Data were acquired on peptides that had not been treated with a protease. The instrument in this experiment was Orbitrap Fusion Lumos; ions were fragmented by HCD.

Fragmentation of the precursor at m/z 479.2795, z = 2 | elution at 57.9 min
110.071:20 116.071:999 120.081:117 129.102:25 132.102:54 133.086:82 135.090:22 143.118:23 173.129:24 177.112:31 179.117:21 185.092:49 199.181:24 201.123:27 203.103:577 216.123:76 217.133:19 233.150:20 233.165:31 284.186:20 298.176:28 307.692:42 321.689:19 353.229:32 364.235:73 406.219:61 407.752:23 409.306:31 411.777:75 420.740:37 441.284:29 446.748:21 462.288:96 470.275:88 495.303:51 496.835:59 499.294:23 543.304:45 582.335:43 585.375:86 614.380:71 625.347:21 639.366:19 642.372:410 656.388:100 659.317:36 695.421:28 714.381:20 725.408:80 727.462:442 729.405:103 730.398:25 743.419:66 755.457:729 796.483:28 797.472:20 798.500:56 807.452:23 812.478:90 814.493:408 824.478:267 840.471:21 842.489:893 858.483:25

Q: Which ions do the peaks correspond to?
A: 116.071 [y1], 120.081 [imm F], 173.129 [int. LS-28], 179.117 [b2-18], 185.092 [y2-18], 201.123 [int. LS], 203.103 [y2], 298.176 [y3-18], 321.689 [b6(2+)], 353.229 [b3], 420.740 [y8-18(2+)], 470.275 [precursor-18(2+)], 495.303 [b5], 543.304 [int. PRAAF], 614.380 [a6], 625.347 [b6-17], 642.372 [b6], 656.388 [int. PRAAFL], 727.462 [a7], 743.419 [y7-18], 755.457 [b7], 814.493 [a8], 824.478 [b8-18], 840.471 [y8-18], 842.489 [b8], 858.483 [y8]

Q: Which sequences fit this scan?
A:
  VPRAAFLSP, probability 99%

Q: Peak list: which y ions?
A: y1, y2 and y8.

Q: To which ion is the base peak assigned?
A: The ion y1 accounts for m/z 116.071: the last residue (P), charge 1+.